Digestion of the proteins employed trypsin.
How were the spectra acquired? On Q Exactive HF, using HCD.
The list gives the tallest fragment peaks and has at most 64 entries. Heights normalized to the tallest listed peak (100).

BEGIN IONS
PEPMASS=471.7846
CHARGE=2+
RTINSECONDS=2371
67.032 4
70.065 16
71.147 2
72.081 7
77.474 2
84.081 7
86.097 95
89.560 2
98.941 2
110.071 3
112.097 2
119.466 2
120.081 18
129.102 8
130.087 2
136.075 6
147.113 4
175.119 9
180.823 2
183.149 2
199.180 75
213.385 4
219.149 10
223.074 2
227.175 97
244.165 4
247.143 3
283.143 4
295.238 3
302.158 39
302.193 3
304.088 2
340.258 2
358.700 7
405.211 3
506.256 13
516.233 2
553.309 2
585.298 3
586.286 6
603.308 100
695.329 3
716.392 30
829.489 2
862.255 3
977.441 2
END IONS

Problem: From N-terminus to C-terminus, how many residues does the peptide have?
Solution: 8 amino acid residues.

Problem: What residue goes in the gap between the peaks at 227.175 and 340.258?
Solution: Delta = 113.083; match: leucine or isoleucine (L/I) (residue mass 113.084).

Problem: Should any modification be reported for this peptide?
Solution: Negative.

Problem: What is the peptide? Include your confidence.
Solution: LLLPTTER (confidence 0.99)

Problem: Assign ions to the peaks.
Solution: 175.119 -> y1+ | 405.211 -> y3+ | 506.256 -> y4+ | 603.308 -> y5+ | 302.158 -> y5++ | 716.392 -> y6+ | 358.700 -> y6++ | 227.175 -> b2+ | 340.258 -> b3+ | 585.298 -> y5-H2O+ | 586.286 -> y5-NH3+ | 199.180 -> a2+ | 70.065 -> P immonium | 86.097 -> L/I immonium